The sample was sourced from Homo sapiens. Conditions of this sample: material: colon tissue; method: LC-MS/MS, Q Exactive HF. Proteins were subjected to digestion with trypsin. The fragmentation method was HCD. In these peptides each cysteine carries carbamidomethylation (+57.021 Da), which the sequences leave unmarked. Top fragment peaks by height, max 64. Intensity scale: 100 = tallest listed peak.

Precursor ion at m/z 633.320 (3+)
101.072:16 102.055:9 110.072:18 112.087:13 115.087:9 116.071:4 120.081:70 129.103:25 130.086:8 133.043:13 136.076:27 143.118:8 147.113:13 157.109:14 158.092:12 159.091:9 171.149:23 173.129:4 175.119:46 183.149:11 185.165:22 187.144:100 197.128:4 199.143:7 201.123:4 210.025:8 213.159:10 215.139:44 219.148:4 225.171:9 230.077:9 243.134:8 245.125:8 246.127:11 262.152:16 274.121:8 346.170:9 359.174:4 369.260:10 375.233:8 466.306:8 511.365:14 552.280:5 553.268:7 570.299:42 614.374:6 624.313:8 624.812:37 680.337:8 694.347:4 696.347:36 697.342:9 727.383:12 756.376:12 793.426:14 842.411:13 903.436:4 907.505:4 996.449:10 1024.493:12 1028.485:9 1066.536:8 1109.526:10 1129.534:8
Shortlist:
* TILVDNNTWNNTHISR | 0.90
Chemical formula: C81H128N26O27; Explained intensity: 33%; Backbone bonds with an ion: 5 of 15; Organism: Homo sapiens; Precursor neutral mass: 1896.938 Da
Marked peaks:
  110.072 immonium H
  112.087 immonium R-NH3
  157.109 y1-H2O+
  158.092 y1-NH3+
  159.091 immonium W
  175.119 y1+
  187.144 a2+
  197.128 b2-H2O+
  215.139 b2+
  245.125 y2-NH3+
  262.152 y2+
  375.233 y3+
  727.383 y6+
  842.411 y14++